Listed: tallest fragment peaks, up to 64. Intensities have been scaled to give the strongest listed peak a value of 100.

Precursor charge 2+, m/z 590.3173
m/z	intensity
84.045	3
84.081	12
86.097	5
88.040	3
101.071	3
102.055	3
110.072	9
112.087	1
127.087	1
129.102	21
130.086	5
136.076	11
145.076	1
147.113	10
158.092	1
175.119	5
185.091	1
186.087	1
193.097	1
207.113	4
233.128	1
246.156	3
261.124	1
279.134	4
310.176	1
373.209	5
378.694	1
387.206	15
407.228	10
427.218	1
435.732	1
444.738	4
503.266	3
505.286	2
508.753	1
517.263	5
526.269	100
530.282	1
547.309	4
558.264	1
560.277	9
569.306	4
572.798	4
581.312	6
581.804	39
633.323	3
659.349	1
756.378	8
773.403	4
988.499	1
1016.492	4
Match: AYRRPEPYK, 0.99
PTMs: none; Elemental formula: C54H82N16O14; Precursor error: +0.3 ppm; Bonds covered: 4 of 8; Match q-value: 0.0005; Observed mass: 1178.620 Da
What each peak is:
| m/z | ion |
|---|---|
| 147.11 | y1 |
| 310.18 | y2 |
| 407.23 | y3 |
| 633.32 | y5 |
| 547.31 | b4 |
| 773.40 | b6 |
| 387.21 | b6²⁺ |
| 435.73 | b7²⁺ |
| 517.26 | b8²⁺ |
| 129.10 | y1-H2O |
| 130.09 | y1-NH3 |
| 530.28 | b4-NH3 |
| 756.38 | b6-NH3 |
| 378.69 | b6-NH3²⁺ |
| 427.22 | b7-NH3²⁺ |
| 1016.49 | b8-NH3 |
| 508.75 | b8-NH3²⁺ |
| 207.11 | a2 |
| 581.31 | prec-H2O²⁺ |
| 581.80 | prec-NH3²⁺ |
| 84.05 | imm(E-H2O) |
| 84.08 | imm(K-NH3) |
| 102.06 | imm(E) |
| 112.09 | imm(R-NH3) |
| 136.08 | imm(Y) |

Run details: Protease for the digest: trypsin. These are HCD spectra acquired on Q Exactive HF.